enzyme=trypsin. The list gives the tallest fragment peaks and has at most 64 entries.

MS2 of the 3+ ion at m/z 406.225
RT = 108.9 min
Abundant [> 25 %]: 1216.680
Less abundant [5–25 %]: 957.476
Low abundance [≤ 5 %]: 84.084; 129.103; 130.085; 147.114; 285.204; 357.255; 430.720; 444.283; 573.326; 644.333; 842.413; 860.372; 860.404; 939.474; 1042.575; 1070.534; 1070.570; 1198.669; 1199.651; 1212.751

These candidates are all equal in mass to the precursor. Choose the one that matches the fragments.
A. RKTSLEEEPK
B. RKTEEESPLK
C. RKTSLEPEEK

B, namely RKTEEESPLK. Per candidate, the matched b and y ions number 3 for A, 10 for B and 3 for C.

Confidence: confident, 99%
Annotation:
imm K-NH3: 84.084
y1-H2O: 129.103
y1-NH3: 130.085
y1: 147.114
b2: 285.204
y3: 357.255
b7++: 430.720
y4: 444.283
y5: 573.326
b5: 644.333
b7-H2O: 842.413
b7: 860.404
b8-H2O: 939.474
b8: 957.476
y9-H2O: 1042.575
b9: 1070.534